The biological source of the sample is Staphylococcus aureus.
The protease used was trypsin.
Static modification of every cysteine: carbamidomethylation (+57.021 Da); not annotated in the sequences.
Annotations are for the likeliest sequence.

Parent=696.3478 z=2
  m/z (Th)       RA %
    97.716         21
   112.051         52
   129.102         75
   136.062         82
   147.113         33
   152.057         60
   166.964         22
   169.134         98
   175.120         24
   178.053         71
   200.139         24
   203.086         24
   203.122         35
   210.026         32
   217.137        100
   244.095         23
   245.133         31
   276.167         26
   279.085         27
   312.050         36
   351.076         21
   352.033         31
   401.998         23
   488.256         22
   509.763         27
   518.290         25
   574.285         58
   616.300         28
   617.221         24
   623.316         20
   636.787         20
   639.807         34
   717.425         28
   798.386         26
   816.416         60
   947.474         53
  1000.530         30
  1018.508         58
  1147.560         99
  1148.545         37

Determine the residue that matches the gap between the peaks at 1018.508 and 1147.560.
The interval measures 129.052 and matches glutamate (E), residue mass 129.043.

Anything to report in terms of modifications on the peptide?
No, nothing to report.

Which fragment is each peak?
175.120 (y1) | 276.167 (y2) | 518.290 (y4) | 717.425 (y6) | 947.474 (y8) | 1018.508 (y9) | 509.763 (y9(2+)) | 1147.560 (y10) | 574.285 (y10(2+)) | 639.807 (y11(2+)) | 245.133 (b2) | 217.137 (a2)

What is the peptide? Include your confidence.
LMEADDAKLETR
Assignment confidence: very high, 99%

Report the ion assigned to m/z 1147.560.
The peak at m/z 1147.560 comes from y10, that is, the last 10 residues (EADDAKLETR), charge 1+.

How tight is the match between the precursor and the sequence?
The theoretical value, m/z 696.3454, yields a relative error of +3.5 ppm.